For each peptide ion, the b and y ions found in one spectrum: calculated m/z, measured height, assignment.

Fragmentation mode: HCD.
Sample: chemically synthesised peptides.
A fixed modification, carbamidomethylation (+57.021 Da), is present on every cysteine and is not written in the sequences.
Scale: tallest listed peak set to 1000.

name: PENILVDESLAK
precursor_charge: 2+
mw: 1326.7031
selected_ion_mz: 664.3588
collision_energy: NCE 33
mz_values: [147.113,218.150,331.234,341.146,418.266,547.309,781.409]
intensity_values: [264,391,158,156,575,1000,29]
ion: ["y1","y2","y3","b3","y4","y5","b7"]

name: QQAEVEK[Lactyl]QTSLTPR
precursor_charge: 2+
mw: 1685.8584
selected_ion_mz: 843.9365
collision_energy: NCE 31
mz_values: [175.119,257.124,272.172,328.162,373.219,457.204,486.303,556.273,573.336,674.383,685.315,802.442,885.431,1002.558,1131.600,1201.570,1230.669,1314.654,1359.711,1430.749,1512.754,1558.807]
intensity_values: [264,312,1000,169,523,104,98,39,350,336,32,548,12,454,676,6,376,8,245,506,15,8]
ion: ["y1","b2","y2","b3","y3","b4","y4","b5","y5","y6","b6","y7","b7","y8","y9","b10","y10","b11","y11","y12","b13","y13"]

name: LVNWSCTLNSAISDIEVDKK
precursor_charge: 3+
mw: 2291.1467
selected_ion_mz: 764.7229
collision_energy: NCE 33
mz_values: [147.113,213.160,275.208,327.203,390.235,467.248,489.303,513.282,523.790,618.346,716.388,731.430,766.912,846.457,846.927,861.392,890.443,933.489,974.476,983.483,1040.504,1046.573,1117.610,1204.642,1318.685,1431.769,1532.817]
intensity_values: [274,967,419,414,259,46,237,48,35,274,52,277,57,197,140,45,261,1000,56,76,147,485,290,379,472,147,108]
ion: ["y1","b2","y2","b3","y3","y8^2","y4","b4","y9^2","y5","y13^2","y6","y14^2","y7","y15^2","b7","y16^2","y8","b8","y17^2","y18^2","y9","y10","y11","y12","y13","y14"]

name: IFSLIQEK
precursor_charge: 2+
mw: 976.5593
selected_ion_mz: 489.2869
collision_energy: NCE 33
mz_values: [147.113,261.160,276.155,348.192,404.214,517.298,630.382,717.414,864.483]
intensity_values: [195,209,181,61,219,193,105,1000,371]
ion: ["y1","b2","y2","b3","y3","y4","y5","y6","y7"]

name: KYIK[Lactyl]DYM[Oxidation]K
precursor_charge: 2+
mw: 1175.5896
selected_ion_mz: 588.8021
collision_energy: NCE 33
mz_values: [147.113,292.166,294.148,405.250,457.212,572.238,605.366,720.393,772.355,883.456,885.439,1048.502]
intensity_values: [1000,317,314,321,486,467,143,552,807,400,823,694]
ion: ["y1","b2","y2","b3","y3","y4","b4","b5","y5","b6","y6","y7"]

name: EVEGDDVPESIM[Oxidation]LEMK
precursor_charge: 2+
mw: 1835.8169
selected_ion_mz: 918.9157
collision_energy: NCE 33
mz_values: [147.113,229.118,278.153,667.315,867.431,1093.527]
intensity_values: [329,308,124,200,191,1000]
ion: ["y1","b2","y2","y5","y7","y9"]

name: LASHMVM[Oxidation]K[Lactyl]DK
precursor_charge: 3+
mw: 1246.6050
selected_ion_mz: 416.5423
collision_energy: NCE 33
mz_values: [147.113,185.128,262.140,409.219,462.256,488.733,532.249,540.260,567.768,609.291,708.360,839.400,976.459]
intensity_values: [340,172,530,129,803,753,262,45,254,577,711,1000,68]
ion: ["y1","b2","y2","b4","y3","y7^2","y8^2","b5","y9^2","y4","y5","y6","y7"]

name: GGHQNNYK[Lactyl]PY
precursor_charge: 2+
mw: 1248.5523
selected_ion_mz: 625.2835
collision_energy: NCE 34
mz_values: [182.081,252.109,279.134,380.168,479.250,486.220,494.211,608.254,771.317,971.433]
intensity_values: [14,47,1000,88,33,8,61,85,251,192]
ion: ["y1","b3","y2","b4","y3","b8^2","b5","b6","b7","b8"]

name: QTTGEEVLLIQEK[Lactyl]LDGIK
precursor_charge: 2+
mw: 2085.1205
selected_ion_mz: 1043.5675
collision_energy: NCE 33
mz_values: [147.113,230.114,260.197,317.218,432.245,545.329,646.268,745.445,858.420,874.488,1002.547,1115.631,1228.715,1341.799,1440.867,1569.910,1755.974]
intensity_values: [404,448,96,382,247,478,161,353,121,301,685,1000,843,814,349,255,150]
ion: ["y1","b2","y2","y3","y4","y5","b6","y6","b8","y7","y8","y9","y10","y11","y12","y13","y15"]

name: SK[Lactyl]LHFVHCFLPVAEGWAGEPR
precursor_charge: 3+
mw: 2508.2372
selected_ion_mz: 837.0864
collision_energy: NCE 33
mz_values: [175.119,201.123,272.172,288.155,529.273,685.367,772.374,784.435,901.416,921.494,972.453,1071.522,1168.575,1281.659]
intensity_values: [314,167,297,164,156,114,354,144,252,98,346,108,1000,99]
ion: ["y1","b3^2","y2","b2","y5","b5","y7","b6","y8","b7","y9","y10","y11","y12"]

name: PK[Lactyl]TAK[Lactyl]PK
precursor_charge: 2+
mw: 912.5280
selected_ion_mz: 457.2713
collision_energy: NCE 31
mz_values: [147.113,244.166,298.176,335.692,384.219,399.224,408.745,444.282,470.261,515.319,616.366,670.377,767.430,816.483]
intensity_values: [290,1000,536,65,29,216,105,93,166,116,813,536,9,467]
ion: ["y1","y2","b2","b5^2","b6^2","b3","y6^2","y3","b4","y4","y5","b5","b6","y6"]

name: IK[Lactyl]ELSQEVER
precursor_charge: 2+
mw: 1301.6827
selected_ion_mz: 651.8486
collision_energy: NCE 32
mz_values: [175.119,304.162,314.207,322.187,374.185,403.230,430.727,443.250,450.737,495.249,532.273,595.307,660.331,747.363,771.425,860.447,900.467,989.490,999.536,1189.606]
intensity_values: [409,31,471,50,35,85,19,348,13,2,142,178,150,517,11,444,5,1000,23,127]
ion: ["y1","y2","b2","b5^2","y6^2","y3","y7^2","b3","b7^2","y8^2","y4","y9^2","y5","y6","b6","y7","b7","y8","b8","y9"]

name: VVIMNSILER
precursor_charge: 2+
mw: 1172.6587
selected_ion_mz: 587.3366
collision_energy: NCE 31
mz_values: [175.119,199.144,304.162,312.228,417.246,431.726,530.330,617.362,731.405,862.445,870.512,975.529,1074.598]
intensity_values: [274,843,28,173,132,46,87,163,602,1000,14,938,51]
ion: ["y1","b2","y2","b3","y3","y7^2","y4","y5","y6","y7","b8","y8","y9"]

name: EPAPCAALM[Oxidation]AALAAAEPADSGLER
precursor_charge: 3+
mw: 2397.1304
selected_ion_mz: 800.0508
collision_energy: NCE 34
mz_values: [175.119,227.103,298.140,304.162,422.712,474.267,487.233,561.299,676.326,747.363,844.416,973.458,1044.496,1115.533,1186.570,1299.654,1370.691]
intensity_values: [102,12,9,35,121,23,17,225,55,41,1000,264,324,259,166,22,10]
ion: ["y1","b2","b3","y2","y8^2","y4","y9^2","y5","y6","y7","y8","y9","y10","y11","y12","y13","y14"]